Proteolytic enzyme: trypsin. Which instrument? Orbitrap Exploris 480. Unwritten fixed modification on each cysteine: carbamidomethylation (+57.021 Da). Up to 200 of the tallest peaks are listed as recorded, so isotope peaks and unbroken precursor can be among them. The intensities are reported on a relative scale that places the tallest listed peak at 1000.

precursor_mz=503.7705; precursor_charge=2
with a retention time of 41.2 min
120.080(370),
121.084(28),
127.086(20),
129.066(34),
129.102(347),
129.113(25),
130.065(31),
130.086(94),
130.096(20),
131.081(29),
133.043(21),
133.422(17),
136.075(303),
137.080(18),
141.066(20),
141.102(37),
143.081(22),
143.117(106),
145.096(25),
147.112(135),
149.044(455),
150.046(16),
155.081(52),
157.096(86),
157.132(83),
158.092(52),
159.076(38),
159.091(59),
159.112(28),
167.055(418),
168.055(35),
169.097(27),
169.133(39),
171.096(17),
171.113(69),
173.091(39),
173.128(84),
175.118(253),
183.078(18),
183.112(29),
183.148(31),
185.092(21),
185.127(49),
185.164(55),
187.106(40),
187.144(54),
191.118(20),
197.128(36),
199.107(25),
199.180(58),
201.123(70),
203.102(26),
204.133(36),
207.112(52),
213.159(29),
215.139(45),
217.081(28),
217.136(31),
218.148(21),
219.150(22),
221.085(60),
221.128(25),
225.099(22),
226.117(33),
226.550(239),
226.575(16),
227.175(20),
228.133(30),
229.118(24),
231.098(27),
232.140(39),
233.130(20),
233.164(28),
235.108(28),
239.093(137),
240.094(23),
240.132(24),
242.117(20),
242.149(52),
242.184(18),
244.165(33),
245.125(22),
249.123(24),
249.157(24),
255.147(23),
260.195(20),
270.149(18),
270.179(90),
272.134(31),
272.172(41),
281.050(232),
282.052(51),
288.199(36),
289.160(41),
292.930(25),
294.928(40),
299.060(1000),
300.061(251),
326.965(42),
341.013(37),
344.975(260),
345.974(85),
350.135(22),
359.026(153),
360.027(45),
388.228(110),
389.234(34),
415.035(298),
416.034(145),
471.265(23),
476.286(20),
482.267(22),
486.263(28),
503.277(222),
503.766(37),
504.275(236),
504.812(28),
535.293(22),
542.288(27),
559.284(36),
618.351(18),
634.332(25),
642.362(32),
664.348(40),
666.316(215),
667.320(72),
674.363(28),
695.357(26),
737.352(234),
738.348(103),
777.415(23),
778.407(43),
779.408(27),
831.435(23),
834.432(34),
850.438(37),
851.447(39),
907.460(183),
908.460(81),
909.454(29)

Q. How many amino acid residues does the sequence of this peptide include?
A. It contains 10 residues.

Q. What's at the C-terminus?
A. Arginine, i.e. R.

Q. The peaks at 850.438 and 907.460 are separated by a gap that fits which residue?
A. For a gap of 57.022, the match is glycine (G), with residue mass 57.021.

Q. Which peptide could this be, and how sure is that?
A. VGLAYDVGGR
Match probability: 0.99

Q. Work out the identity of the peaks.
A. 129.102: a2+, 129.113: Imm-R, 136.075: Imm-Y, 137.080: Imm-Y M+1, 157.096: b2+, 158.092: y1-NH3+, 175.118: y1+, 232.140: y2+, 242.149: GLA internal, 242.184: a3+, 270.179: b3+, 272.134: y3-NH3+, 289.160: y3+, 350.135: AYD internal, 388.228: y4+, 389.234: y4+ M+1, 486.263: b5-H2O+, 503.766: prec++, 666.316: y6+, 667.320: y6+ M+1, 737.352: y7+, 738.348: y7+ M+1, 850.438: y8+, 851.447: y8+ M+1, 907.460: y9+, 908.460: y9+ M+1

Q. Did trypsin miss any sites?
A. None.